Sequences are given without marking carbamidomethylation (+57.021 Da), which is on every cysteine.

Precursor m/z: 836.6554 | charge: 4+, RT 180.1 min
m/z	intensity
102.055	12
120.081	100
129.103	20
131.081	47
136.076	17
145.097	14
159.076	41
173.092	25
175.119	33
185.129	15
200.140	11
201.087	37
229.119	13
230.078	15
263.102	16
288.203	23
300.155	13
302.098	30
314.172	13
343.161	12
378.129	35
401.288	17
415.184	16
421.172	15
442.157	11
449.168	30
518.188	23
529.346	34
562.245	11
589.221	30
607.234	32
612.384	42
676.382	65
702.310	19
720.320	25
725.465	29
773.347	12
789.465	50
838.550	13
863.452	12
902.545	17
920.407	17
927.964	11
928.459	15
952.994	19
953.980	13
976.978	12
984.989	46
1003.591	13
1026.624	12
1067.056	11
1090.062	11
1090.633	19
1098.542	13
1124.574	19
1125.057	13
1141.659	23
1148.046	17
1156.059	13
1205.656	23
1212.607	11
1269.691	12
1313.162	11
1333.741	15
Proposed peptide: SAFDDAIAELDNLNEDNYKDSTLIM(+15.99)QLLR [secure, 99%]
Elemental formula: C143H227N37O53S
Theoretical neutral mass: 3342.5926 Da
Matched intensity: 87%
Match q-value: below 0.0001
From protein: 14-3-3 protein epsilon (DPMN_015443, A0A9D4S663)
Measured neutral mass: 3342.592 Da
Stretches of unproven order: S1-A2, F3-D4, D5-A6, A8-E9, N12-L13, D16-Y18
Peak annotations: 120.081 [Imm-F] | 676.382 [y5+] | 789.465 [y6+] | 131.081 [a2+] | 984.989 [y16++] | 612.384 [y5-CH4SO+] | 159.076 [b2+] | 201.087 [internal-AE] | 378.129 [internal-FDD] | 529.346 [y4+] | 175.119 [y1+] | 607.234 [b6+] | 589.221 [b6-H2O+] | 302.098 [internal-DDA] | 449.168 [internal-AFDD] | 725.465 [y6-CH4SO+] | 720.320 [b7+] | 173.092 [internal-AE-CO] | 1141.659 [y10-CH4SO+] | 518.188 [b5-H2O+] | 1205.656 [y10+] | 288.203 [y2+] | 952.994 [y16-CH4SO++] | 702.310 [b7-H2O+] | 1090.633 [y9+] | 902.545 [y7+] | 401.288 [y3+] | 920.407 [b9+] | 136.076 [Imm-Y] | 263.102 [internal-FD] | 415.184 [internal-DDAI] | 230.078 [internal-DN] | 421.172 [b4+] | 185.129 [internal-AI] | 1333.741 [y11+] | 928.459 [y15++ 13C] | 314.172 [internal-IAE] | 1156.059 [y19++] | 1003.591 [y8+] | 838.550 [y7-CH4SO+] | 1098.542 [y18++] | 300.155 [internal-DAI] | 229.119 [internal-LD] | 343.161 [internal-LDN] | 102.055 [Imm-E] | 1026.624 [y9-CH4SO+] | 863.452 [y14++] | 773.347 [b8-H2O+] | 1212.607 [y20++] | 927.964 [y15++]

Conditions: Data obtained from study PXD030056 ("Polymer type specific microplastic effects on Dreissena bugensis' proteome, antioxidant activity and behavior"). The specimen is from Dreissena rostriformis bugensis. Experimental condition: material: digestive gland. The protease here was trypsin. Measurements were performed with Q Exactive HF-X as the instrument.